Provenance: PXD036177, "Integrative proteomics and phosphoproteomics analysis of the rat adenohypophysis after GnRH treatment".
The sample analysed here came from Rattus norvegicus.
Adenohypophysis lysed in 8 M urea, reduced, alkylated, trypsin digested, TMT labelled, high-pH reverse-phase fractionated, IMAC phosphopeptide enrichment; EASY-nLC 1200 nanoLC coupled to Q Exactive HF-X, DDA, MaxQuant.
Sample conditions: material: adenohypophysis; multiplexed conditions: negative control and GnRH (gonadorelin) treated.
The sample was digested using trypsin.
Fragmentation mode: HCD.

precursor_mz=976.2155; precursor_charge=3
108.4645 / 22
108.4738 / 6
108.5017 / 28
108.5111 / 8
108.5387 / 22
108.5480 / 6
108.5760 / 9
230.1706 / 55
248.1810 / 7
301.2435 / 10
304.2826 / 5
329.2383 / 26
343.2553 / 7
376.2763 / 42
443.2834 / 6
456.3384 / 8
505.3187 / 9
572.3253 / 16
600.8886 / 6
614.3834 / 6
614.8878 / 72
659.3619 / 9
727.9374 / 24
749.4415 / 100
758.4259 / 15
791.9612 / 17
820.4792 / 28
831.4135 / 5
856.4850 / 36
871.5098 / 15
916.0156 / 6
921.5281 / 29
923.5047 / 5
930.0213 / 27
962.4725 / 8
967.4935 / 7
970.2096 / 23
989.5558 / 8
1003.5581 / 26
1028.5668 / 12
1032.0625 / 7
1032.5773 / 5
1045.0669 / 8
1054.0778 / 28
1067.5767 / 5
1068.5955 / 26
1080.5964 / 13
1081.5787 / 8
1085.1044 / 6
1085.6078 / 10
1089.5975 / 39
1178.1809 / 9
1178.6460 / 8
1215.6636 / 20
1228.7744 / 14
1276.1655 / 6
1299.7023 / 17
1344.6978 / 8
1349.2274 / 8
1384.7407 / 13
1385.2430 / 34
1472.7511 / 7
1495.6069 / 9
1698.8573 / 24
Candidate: [TMT6plex]-VNESVIK[TMT6plex]PEQEFFTAPFEK[TMT6plex] (confidence 99%)
PTMs: a TMT 6/10/11-plex tag on the N-terminus, a TMT 6/10/11-plex tag on K7 and a TMT 6/10/11-plex tag on K19
Elemental formula: C128[13C]12H215N26[15N]3O38
Calculated monoisotopic mass: 2925.6096 Da
Share of listed intensity explained: 74%
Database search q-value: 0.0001
Residues whose order the peaks leave open: P8-E9, P16-F17
Fragment annotation:
* 230.1706 = cleaved tag
* 301.2435 = a1
* 329.2383 = b1
* 376.2763 = y1
* 443.2834 = b2
* 505.3187 = y2
* 572.3253 = b3
* 614.8878 = b7^2
* 659.3619 = b4
* 727.9374 = b9^2
* 749.4415 = y4
* 758.4259 = b5
* 791.9612 = b10^2
* 820.4792 = y5
* 856.4850 = b11^2
* 871.5098 = b6
* 921.5281 = y6
* 930.0213 = b12^2
* 970.2096 = precursor-H2O^3
* 1003.5581 = b13^2
* 1028.5668 = y13^2
* 1045.0669 = b14-H2O^2
* 1054.0778 = b14^2
* 1068.5955 = y7
* 1080.5964 = b15-H2O^2
* 1085.1044 = y14^2
* 1085.6078 = y14^2 M+1
* 1089.5975 = b15^2
* 1215.6636 = y8
* 1228.7744 = b7
* 1276.1655 = b18^2
* 1299.7023 = y18^2
* 1344.6978 = y9
* 1472.7511 = y10
* 1698.8573 = y12